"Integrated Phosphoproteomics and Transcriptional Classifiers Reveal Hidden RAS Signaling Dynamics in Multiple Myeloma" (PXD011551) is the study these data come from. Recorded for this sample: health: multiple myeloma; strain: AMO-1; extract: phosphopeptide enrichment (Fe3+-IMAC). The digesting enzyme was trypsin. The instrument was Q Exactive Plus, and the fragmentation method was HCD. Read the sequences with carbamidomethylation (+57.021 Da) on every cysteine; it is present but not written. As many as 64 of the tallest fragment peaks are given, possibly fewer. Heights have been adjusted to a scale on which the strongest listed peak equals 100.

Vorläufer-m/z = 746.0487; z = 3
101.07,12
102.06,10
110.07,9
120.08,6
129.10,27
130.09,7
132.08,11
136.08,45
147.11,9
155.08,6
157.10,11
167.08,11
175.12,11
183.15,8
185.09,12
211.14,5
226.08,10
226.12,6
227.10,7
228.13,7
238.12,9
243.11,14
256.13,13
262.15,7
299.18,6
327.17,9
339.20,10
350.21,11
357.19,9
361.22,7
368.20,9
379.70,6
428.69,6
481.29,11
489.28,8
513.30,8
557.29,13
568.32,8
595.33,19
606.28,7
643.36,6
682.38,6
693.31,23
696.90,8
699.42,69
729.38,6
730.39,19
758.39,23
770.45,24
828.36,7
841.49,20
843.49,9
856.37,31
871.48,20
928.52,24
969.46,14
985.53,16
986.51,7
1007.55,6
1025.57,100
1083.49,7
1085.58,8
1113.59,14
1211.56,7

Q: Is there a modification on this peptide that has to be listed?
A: Yes, specifically phosphorylation on S4.

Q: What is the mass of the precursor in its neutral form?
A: Take the m/z, subtract 1.00728, multiply what remains by 3, and you get 2235.124 Da.

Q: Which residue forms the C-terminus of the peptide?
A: Arginine (R).

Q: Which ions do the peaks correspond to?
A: 175.12 y1 +R, 262.15 y2 +S, 361.22 y3 +V, 489.28 y4 +Q, 699.42 y6 +PL, 350.21 y6++, 770.45 y7 +A, 841.49 y8 +A, 928.52 y9 +S, 1025.57 y10 +P, 513.30 y10++, 299.18 b3 +RAA, 693.31 b6 +S(ph)LN, 856.37 b7 +Y, 428.69 b7++, 969.46 b8 +L, 1083.49 b9 +N, 1211.56 b10 +Q, 606.28 b10++, 682.38 y6-NH3, 1007.55 y10-H2O, 568.32 y11-H2O++, 368.20 b4-H3PO4, 481.29 b5-H3PO4, 595.33 b6-H3PO4, 758.39 b7-H3PO4, 379.70 b7-H3PO4++, 871.48 b8-H3PO4, 985.53 b9-H3PO4, 1113.59 b10-H3PO4, 557.29 b10-H3PO4++, 157.10 int PS-CO, 167.08 int PS-H2O, 183.15 int PL-CO, 185.09 int PS, 211.14 int PL, 226.12 int QP, 228.13 int LN, 238.12 int PSA-H2O, 243.11 int NQ, 256.13 int PSA, 327.17 int PSAA, 339.20 int PLQ, 101.07 immonium Q, 136.08 immonium Y

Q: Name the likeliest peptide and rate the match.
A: RAAS(ph)LNYLNQPSAAPLQVSR
Confidence: almost certain

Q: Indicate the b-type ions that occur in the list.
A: b3, b6, b7, b8, b9 and b10.

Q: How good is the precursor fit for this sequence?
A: The m/z should be 746.0460 in theory, so the error is +3.6 ppm.

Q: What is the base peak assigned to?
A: m/z 1025.57 is assigned as y10, that is, the last 10 residues (PSAAPLQVSR), charge 1+.

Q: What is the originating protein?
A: Kinesin light chain 4 (KLC4, Q9NSK0), residues 587 to 606.